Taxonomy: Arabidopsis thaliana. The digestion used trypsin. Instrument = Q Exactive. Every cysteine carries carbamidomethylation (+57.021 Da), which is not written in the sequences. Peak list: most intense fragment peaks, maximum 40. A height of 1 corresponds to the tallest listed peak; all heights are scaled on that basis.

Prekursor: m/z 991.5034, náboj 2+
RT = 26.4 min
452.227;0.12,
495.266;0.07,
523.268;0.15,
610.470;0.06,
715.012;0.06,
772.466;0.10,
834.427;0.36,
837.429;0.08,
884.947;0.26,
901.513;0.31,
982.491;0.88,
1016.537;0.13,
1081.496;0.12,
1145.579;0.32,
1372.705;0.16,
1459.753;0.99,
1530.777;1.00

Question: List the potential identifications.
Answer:
1. VNTHASNLEDEKEVLQR, 99%

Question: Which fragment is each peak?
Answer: {"772.466": "y6", "901.513": "y7", "1016.537": "y8", "1145.579": "y9", "1372.705": "y11", "1459.753": "y12", "1530.777": "y13", "834.427": "y14^2", "884.947": "y15^2", "452.227": "b4", "523.268": "b5", "837.429": "b8", "1081.496": "b10", "495.266": "a5", "982.491": "prec-H2O^2"}

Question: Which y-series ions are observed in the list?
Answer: y6, y7, y8, y9, y11, y12, y13, y14 and y15.

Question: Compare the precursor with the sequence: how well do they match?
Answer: Calculated m/z 991.5005 implies an error of +2.9 ppm.